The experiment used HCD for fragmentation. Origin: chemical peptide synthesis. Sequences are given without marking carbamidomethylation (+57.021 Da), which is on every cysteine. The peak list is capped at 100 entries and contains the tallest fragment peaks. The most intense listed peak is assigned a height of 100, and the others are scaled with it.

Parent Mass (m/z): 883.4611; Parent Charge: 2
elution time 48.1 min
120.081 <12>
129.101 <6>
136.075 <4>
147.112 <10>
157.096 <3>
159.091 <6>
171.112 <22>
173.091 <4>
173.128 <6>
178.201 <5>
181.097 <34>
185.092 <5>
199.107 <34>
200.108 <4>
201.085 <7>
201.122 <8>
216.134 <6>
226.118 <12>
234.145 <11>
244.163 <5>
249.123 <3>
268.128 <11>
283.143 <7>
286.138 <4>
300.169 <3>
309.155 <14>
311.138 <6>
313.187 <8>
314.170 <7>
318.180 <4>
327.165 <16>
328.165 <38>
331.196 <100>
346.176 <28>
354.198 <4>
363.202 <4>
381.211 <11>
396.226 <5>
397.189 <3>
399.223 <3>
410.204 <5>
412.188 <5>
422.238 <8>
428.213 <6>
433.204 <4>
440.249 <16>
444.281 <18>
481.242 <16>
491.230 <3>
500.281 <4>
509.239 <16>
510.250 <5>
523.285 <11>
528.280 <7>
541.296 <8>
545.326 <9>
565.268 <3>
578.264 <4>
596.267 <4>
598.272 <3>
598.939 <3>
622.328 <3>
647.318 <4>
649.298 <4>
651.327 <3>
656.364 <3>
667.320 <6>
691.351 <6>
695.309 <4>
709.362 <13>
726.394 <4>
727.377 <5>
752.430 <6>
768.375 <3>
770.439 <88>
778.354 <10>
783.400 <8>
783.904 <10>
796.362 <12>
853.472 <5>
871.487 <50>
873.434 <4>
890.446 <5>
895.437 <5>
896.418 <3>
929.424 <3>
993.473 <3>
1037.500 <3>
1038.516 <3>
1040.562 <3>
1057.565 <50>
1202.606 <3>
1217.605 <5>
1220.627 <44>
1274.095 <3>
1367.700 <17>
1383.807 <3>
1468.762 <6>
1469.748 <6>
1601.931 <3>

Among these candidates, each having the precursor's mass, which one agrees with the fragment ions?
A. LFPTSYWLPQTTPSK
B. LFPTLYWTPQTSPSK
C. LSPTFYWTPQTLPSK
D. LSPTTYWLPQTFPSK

Candidate C: LSPTFYWTPQTLPSK. Matched ions (b and y): 8 for A, 3 for B, 15 for C and 9 for D.

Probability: 0.99
What each peak is:
120.081: Imm-F
129.101: y1-H2O
136.075: Imm-Y
147.112: y1
157.096: int SP-CO
159.091: Imm-W
171.112: int PT-CO
173.128: a2
181.097: int PT-H2O
185.092: int SP
199.107: int PT
200.108: int PT M+1
201.122: b2
216.134: y2-H2O
226.118: int PQ
234.145: y2
249.123: int TF
268.128: int SPT-H2O
283.143: int FY-CO
286.138: int SPT
309.155: int TPQ-H2O
311.138: int FY
313.187: y3-H2O
314.170: y3-NH3
327.165: int TPQ
328.165: int PTF-H2O
331.196: y3
346.176: int PTF
381.211: b4-H2O
399.223: b4
412.188: int TFY
428.213: int TPQT
433.204: int SPTF
440.249: int PQTL
444.281: y4
509.239: int PTFY
528.280: b5-H2O
545.326: y5
656.364: y6-NH3
691.351: b6-H2O
709.362: b6
752.430: y7-H2O
770.439: y7
783.400: y13(2+)
783.904: y13(2+) M+1
796.362: int PTFYWT
853.472: y8-H2O
871.487: y8
895.437: b7
1057.565: y9
1202.606: y10-H2O
1220.627: y10
1367.700: y11